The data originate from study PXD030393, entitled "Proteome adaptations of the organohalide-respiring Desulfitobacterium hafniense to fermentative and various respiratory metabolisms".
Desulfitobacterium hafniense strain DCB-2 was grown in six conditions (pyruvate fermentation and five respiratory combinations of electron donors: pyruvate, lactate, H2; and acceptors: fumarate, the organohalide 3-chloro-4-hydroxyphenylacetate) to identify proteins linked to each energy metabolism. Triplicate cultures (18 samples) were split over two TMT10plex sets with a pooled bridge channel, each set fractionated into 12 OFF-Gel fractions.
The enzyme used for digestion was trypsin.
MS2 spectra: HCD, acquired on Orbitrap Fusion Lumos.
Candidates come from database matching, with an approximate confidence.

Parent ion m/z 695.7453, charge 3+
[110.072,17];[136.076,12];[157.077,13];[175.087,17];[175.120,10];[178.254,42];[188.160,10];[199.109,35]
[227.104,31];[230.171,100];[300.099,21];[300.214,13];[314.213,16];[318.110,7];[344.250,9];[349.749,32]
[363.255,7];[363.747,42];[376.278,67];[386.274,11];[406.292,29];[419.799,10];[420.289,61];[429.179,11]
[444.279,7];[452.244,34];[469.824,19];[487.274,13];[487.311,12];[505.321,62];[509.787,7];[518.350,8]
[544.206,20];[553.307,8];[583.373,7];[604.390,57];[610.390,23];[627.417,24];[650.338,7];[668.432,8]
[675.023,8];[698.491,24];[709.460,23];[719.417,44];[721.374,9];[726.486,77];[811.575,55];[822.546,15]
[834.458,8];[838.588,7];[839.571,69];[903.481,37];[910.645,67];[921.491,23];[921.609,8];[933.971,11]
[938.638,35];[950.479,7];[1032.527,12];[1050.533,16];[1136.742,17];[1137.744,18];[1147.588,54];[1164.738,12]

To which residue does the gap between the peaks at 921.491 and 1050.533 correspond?
Subtraction gives 129.042, which matches the residue mass of glutamate (E) (129.043).

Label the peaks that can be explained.
376.28 -> y1, 505.32 -> y2, 604.39 -> y3, 719.42 -> y4, 921.49 -> y5, 1050.53 -> y6, 1147.59 -> y7, 386.27 -> b1, 627.42 -> b4, 314.21 -> b4++, 726.49 -> b5, 363.75 -> b5++, 839.57 -> b6, 420.29 -> b6++, 938.64 -> b7, 469.82 -> b7++, 518.35 -> b8++, 1164.74 -> b9, 487.31 -> y2-H2O, 903.48 -> y5-H2O, 452.24 -> y5-H2O++, 1032.53 -> y6-H2O, 610.39 -> b4-NH3, 709.46 -> b5-NH3, 822.55 -> b6-NH3, 921.61 -> b7-NH3, 698.49 -> a5, 811.58 -> a6, 910.65 -> a7, 1136.74 -> a9, 199.11 -> int PE-CO, 227.10 -> int PE, 318.11 -> int W(ox)D, 429.18 -> int PEW(ox), 544.21 -> int PEW(ox)D, 230.17 -> intact tag, 1137.74 -> a9 isotope

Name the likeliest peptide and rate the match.
(tmt)-RGIAVIVPEW(ox)DVEK(tmt), fairly high